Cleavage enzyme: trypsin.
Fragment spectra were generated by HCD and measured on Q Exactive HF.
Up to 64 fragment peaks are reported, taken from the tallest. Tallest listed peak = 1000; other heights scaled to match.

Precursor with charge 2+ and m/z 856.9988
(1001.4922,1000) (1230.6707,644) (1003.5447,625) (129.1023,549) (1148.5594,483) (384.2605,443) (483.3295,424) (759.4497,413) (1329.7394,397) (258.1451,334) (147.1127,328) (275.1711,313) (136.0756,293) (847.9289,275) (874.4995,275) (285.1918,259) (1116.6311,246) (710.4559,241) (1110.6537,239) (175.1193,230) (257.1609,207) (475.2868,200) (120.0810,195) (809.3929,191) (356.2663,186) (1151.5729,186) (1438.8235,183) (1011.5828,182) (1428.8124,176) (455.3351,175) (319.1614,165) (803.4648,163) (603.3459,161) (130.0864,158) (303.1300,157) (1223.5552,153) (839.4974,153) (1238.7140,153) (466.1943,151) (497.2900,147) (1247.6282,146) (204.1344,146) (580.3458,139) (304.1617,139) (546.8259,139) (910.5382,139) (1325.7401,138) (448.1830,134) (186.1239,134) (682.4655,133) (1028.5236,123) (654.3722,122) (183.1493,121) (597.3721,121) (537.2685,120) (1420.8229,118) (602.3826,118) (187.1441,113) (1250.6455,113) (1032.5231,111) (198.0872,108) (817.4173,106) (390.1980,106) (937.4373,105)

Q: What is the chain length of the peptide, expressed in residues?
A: Residue count: 16.

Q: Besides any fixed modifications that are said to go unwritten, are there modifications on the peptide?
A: Modifications to report: none.

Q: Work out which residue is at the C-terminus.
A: Lysine, symbol K.

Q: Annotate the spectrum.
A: y1 = 147.1127, y2 = 275.1711, y4 = 475.2868, y5 = 603.3459, y7 = 803.4648, y8 = 874.4995, y9 = 1003.5447, y10 = 1116.6311, y11 = 1230.6707, y12 = 1329.7394, y13 = 1428.8124, b2 = 186.1239, b3 = 285.1918, b4 = 384.2605, b5 = 483.3295, b6 = 597.3721, b7 = 710.4559, b8 = 839.4974, b9 = 910.5382, b10 = 1011.5828, b11 = 1110.6537, b12 = 1238.7140, b13 = 1325.7401, b14 = 1438.8235, y1-H2O = 129.1023, y1-NH3 = 130.0864, y2-H2O = 257.1609, y2-NH3 = 258.1451, b6-NH3 = 580.3458, b10-H2O++ = 497.2900, b11-H2O++ = 546.8259, b13-H2O++ = 654.3722, b14-H2O = 1420.8229, a4 = 356.2663, a5 = 455.3351, a7 = 682.4655

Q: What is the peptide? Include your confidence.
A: {"KGVVVNIEATVQSIQK": "secure, 99%"}

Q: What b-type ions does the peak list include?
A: b2, b3, b4, b5, b6, b7, b8, b9, b10, b11, b12, b13 and b14.

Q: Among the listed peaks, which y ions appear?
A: y1, y2, y4, y5, y7, y8, y9, y10, y11, y12 and y13.

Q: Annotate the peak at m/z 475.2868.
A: m/z 475.2868 is y4: the last 4 residues (SIQK), charge 1+.

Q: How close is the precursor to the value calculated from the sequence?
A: The calculated m/z comes out at 856.9989, for an error of -0.1 ppm.